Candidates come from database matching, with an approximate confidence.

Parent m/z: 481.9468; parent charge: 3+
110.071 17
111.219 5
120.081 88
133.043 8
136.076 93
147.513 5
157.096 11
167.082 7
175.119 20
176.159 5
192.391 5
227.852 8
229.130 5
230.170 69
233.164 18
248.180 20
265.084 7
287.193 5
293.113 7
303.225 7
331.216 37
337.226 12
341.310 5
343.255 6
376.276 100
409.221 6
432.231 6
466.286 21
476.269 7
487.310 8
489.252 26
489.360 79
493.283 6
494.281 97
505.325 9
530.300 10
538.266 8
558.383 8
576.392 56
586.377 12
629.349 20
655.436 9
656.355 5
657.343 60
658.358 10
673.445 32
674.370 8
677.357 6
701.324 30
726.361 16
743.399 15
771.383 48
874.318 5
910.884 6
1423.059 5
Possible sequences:
* [+229.1629]-TYYNPSLK[+229.1629] [99%]
Explained intensity: 63%
Bond coverage: 7 of 7
Precursor neutral mass: 1442.819 Da
Stretches of unproven order: none
What each peak is:
Y immonium 136.076
whole tag 230.170
a1 303.225
b1 331.216
y4²⁺ 337.226
y1 376.276
a2 466.286
p-NH3³⁺ 476.269
y2 489.360
b2 494.281
y3-H2O 558.383
y3 576.392
a3 629.349
y4-H2O 655.436
b3 657.343
y4 673.445
b4 771.383

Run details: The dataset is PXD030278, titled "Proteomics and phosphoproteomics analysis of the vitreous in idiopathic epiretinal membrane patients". The sample derives from Homo sapiens. Experimental condition: material: vitreous humor. The digestion used trypsin. The peptide ions were fragmented by HCD; the mass spectrometer was Orbitrap Exploris 480.